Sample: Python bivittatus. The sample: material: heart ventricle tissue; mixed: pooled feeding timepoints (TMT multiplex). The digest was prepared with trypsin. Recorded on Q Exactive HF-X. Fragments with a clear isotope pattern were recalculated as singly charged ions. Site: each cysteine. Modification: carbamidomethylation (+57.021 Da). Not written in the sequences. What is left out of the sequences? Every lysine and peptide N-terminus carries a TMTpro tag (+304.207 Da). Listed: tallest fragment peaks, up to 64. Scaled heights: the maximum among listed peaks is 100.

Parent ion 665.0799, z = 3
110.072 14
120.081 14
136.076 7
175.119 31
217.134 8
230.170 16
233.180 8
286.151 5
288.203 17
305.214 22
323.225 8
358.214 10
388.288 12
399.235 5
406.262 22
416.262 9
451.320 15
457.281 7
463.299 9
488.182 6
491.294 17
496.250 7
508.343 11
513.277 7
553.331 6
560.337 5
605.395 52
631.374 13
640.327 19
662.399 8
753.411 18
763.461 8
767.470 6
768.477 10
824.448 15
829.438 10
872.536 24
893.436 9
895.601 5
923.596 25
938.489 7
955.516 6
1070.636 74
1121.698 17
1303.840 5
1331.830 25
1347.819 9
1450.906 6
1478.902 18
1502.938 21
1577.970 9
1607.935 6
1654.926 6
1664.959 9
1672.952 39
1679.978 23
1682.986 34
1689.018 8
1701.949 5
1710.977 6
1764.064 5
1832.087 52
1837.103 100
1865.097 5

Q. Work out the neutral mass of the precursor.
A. The expression (m/z − 1.00728) × 3 evaluates to 1992.218 Da.

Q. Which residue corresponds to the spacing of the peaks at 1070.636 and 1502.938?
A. gap=432.302; residue=lysine (K) with a TMTpro tag; residue mass=432.302

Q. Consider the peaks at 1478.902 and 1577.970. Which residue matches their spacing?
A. Gap of 99.068 observed, consistent with residue mass 99.068 for valine (V).

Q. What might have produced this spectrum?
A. WKPTPLFVIQR
Match probability: 99%

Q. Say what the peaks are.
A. 1070.64: y9; 175.12: y1; 1331.83: b6; 923.60: b2; 872.54: y7; 305.21: cleaved tag; 1502.94: y10; 1478.90: b7; 491.29: b1; 1121.70: b4; 120.08: F immonium; 358.21: internal PLF; 1577.97: b8; 463.30: a1; 416.26: y3; 662.40: y5; 457.28: internal PLFV; 1450.91: a7; 895.60: a2; 286.15: y2-NH3; 1303.84: a6; 399.24: y3-NH3

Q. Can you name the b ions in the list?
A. b1, b2, b4, b6, b7 and b8.

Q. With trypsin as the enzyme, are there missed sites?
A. Zero.

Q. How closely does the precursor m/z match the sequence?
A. The calculated m/z comes out at 665.0796, for an error of +0.4 ppm.